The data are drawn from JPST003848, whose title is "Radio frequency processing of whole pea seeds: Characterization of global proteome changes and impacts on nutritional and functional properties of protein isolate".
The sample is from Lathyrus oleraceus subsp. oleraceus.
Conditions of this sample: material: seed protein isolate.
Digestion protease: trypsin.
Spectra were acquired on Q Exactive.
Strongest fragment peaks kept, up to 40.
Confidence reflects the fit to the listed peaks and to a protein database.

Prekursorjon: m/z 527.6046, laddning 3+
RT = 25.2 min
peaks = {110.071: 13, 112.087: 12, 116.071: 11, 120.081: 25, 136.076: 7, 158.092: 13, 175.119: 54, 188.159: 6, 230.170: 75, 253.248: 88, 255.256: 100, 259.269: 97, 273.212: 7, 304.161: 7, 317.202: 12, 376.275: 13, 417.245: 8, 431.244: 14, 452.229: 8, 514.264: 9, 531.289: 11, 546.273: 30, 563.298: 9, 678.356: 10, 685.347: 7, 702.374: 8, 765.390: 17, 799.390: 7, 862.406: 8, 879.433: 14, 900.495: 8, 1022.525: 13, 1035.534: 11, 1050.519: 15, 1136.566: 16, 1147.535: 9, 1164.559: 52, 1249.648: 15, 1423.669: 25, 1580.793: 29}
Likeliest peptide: (+229.16)-SNDRNSFNLER
Probability correct: 99%
Other contenders: n/a
Modified residues: a TMT 6/10/11-plex tag on the N-terminus | Calculated monoisotopic mass: 1579.7906 Da | Intensity explained: 55% | Cleavages seen: 10 of 10 | Precursor neutral mass: 1579.792 Da | Residues whose order the peaks leave open: none
What each peak is: 175.12 y1 | 304.16 y2 | 417.25 y3 | 531.29 y4 | 678.36 y5 | 765.39 y6 | 879.43 y7 | 1035.53 y8 | 317.20 b1 | 431.24 b2 | 546.27 b3 | 702.37 b4 | 452.23 b6++ | 1050.52 b7 | 1164.56 b8 | 158.09 y1-NH3 | 514.26 y4-NH3 | 862.41 y7-NH3 | 685.35 b4-NH3 | 799.39 b5-NH3 | 1147.54 b8-NH3 | 1022.53 a7 | 1136.57 a8 | 1580.79 parent | 112.09 imm R-NH3 | 120.08 imm F | 230.17 intact tag